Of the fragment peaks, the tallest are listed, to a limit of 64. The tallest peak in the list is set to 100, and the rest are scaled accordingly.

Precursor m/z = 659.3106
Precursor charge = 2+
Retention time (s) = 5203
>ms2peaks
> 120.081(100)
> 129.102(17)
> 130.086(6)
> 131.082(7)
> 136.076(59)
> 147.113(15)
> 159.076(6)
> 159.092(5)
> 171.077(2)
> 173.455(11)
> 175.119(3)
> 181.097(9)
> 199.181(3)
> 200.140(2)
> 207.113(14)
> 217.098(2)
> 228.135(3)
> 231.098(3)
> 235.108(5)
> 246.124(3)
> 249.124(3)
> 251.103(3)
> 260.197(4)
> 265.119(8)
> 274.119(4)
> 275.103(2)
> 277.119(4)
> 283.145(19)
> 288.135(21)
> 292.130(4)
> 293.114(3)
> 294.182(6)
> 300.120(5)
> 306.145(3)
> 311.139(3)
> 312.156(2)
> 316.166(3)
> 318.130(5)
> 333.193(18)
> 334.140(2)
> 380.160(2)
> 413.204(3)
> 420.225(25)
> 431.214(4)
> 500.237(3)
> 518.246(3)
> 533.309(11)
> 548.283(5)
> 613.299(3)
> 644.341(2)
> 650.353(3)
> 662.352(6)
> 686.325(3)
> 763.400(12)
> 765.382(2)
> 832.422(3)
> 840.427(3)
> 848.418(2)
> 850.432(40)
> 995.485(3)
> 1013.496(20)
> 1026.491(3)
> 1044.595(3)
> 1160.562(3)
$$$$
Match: YQADGGLGFDFK
Estimated confidence: 0.90
Competing matches: none in contention
Elemental formula: C61H84N14O19; Calculated monoisotopic mass: 1316.6037 Da; Explained intensity: 40%; Bond coverage: 5 of 11; Protein match: 1,4-alpha-glucan branching enzyme GlgB (glgB, Q8RF62); Taxon: Fusobacterium nucleatum; Neutral mass: 1316.607 Da; Order taken from the database: Y1-Q2, A3-D4, G5-L7, G8-D10
Assigned peaks:
y(1): 147.113
y(2): 294.182
y(5): 613.299
y(8): 840.427
y(10): 1026.491
b(2): 292.130
y(1)-18: 129.102
y(1)-17: 130.086
b(2)-18: 274.119
b(2)-17: 275.103
int(GGL): 228.135
F immonium: 120.081
Y immonium: 136.076
Further peaks fit a co-eluting peptide: ASFYSTELSWK (2+, m/z 659.82): b(2) 159.076, b(3) 306.145, y(2) 333.193, y(3) 420.225, y(4) 533.309, y(5) 662.352, y(6) 763.400, y(7) 850.432, y(8) 1013.496, y(9) 1160.562

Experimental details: Species of origin: Fusobacterium nucleatum subsp. nucleatum ATCC 23726. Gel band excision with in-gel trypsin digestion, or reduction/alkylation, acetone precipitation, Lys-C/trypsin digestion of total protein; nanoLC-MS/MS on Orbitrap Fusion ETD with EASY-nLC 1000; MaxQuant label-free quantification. Sample details: strain: ATCC 23726; material: cells; genome: NZ_CP028109.1. Digestion enzyme: trypsin. Spectra were acquired by HCD fragmentation; the instrument was Orbitrap Fusion.